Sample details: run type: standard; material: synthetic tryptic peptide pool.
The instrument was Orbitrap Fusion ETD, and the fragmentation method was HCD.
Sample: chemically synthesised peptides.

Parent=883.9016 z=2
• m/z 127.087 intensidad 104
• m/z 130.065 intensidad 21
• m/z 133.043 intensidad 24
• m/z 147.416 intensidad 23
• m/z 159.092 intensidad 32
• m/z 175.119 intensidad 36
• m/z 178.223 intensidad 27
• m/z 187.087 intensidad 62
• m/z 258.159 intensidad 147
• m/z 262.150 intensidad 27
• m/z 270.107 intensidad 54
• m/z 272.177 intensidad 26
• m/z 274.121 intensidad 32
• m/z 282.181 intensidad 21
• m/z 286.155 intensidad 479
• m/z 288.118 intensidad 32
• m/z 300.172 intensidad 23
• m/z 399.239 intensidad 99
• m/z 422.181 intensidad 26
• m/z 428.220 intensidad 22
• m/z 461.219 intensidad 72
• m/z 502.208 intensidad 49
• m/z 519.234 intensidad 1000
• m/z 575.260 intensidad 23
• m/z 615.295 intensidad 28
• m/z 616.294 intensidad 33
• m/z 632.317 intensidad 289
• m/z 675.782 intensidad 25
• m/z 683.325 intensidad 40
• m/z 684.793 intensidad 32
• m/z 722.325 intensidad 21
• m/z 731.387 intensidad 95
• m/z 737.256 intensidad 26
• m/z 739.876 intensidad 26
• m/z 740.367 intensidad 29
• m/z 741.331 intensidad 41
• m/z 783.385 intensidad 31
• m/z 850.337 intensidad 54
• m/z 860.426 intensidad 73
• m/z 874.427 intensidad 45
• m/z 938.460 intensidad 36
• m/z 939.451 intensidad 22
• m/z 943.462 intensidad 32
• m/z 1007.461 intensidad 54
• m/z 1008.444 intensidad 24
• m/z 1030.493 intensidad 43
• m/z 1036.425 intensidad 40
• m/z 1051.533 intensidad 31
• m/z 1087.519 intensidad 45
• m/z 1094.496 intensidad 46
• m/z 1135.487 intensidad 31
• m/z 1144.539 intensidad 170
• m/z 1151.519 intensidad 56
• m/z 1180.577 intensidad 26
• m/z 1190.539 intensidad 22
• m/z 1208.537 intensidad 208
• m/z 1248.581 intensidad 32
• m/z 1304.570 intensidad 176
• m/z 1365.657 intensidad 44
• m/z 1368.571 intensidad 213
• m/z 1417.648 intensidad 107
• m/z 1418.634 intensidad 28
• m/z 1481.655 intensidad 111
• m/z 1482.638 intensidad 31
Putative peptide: VWLC(cam)GGSM(ox)EVLPC(cam)SR [0.99]
Modifications: carbamidomethylation on C4, oxidation on M8 and carbamidomethylation on C13
Elemental formula: C74H119N21O23S3
Share of listed intensity explained: 82%
Backbone bonds with an ion: 13 of 14
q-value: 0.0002
Precursor neutral mass: 1765.789 Da
Residues whose order the peaks leave open: V1-W2
Fragment ions:
• m/z 127.087 intensidad 104 n/a
• m/z 130.065 intensidad 21 n/a
• m/z 133.043 intensidad 24 imm(C(cam))
• m/z 147.416 intensidad 23 n/a
• m/z 159.092 intensidad 32 imm(W)
• m/z 175.119 intensidad 36 y1
• m/z 178.223 intensidad 27 n/a
• m/z 187.087 intensidad 62 n/a
• m/z 258.159 intensidad 147 a2
• m/z 262.150 intensidad 27 y2
• m/z 270.107 intensidad 54 n/a
• m/z 272.177 intensidad 26 int. WL-CO
• m/z 274.121 intensidad 32 int. LC(cam)
• m/z 282.181 intensidad 21 n/a
• m/z 286.155 intensidad 479 b2
• m/z 288.118 intensidad 32 n/a
• m/z 300.172 intensidad 23 int. WL
• m/z 399.239 intensidad 99 b3
• m/z 422.181 intensidad 26 y3
• m/z 428.220 intensidad 22 n/a
• m/z 461.219 intensidad 72 n/a
• m/z 502.208 intensidad 49 y4-NH3
• m/z 519.234 intensidad 1000 y4
• m/z 575.260 intensidad 23 n/a
• m/z 615.295 intensidad 28 y5-NH3
• m/z 616.294 intensidad 33 b5
• m/z 632.317 intensidad 289 y5
• m/z 675.782 intensidad 25 y12-H2O++
• m/z 683.325 intensidad 40 n/a
• m/z 684.793 intensidad 32 y12++
• m/z 722.325 intensidad 21 n/a
• m/z 731.387 intensidad 95 y6
• m/z 737.256 intensidad 26 n/a
• m/z 739.876 intensidad 26 n/a
• m/z 740.367 intensidad 29 n/a
• m/z 741.331 intensidad 41 y13++
• m/z 783.385 intensidad 31 n/a
• m/z 850.337 intensidad 54 n/a
• m/z 860.426 intensidad 73 y7
• m/z 874.427 intensidad 45 n/a
• m/z 938.460 intensidad 36 n/a
• m/z 939.451 intensidad 22 n/a
• m/z 943.462 intensidad 32 y8-CH4SO
• m/z 1007.461 intensidad 54 y8
• m/z 1008.444 intensidad 24 n/a
• m/z 1030.493 intensidad 43 y9-CH4SO
• m/z 1036.425 intensidad 40 b9
• m/z 1051.533 intensidad 31 n/a
• m/z 1087.519 intensidad 45 y10-CH4SO
• m/z 1094.496 intensidad 46 y9
• m/z 1135.487 intensidad 31 b10
• m/z 1144.539 intensidad 170 y11-CH4SO
• m/z 1151.519 intensidad 56 y10
• m/z 1180.577 intensidad 26 n/a
• m/z 1190.539 intensidad 22 y11-H2O
• m/z 1208.537 intensidad 208 y11
• m/z 1248.581 intensidad 32 b11
• m/z 1304.570 intensidad 176 y12-CH4SO
• m/z 1365.657 intensidad 44 n/a
• m/z 1368.571 intensidad 213 y12
• m/z 1417.648 intensidad 107 y13-CH4SO
• m/z 1418.634 intensidad 28 y13-CH4SO isotope
• m/z 1481.655 intensidad 111 y13
• m/z 1482.638 intensidad 31 y13 isotope
Probably co-isolated: EASIGQELSKFNPC(cam)GK [z=2] - b3 = 288.118, y4 = 461.219, y5 = 575.260, y6 = 722.325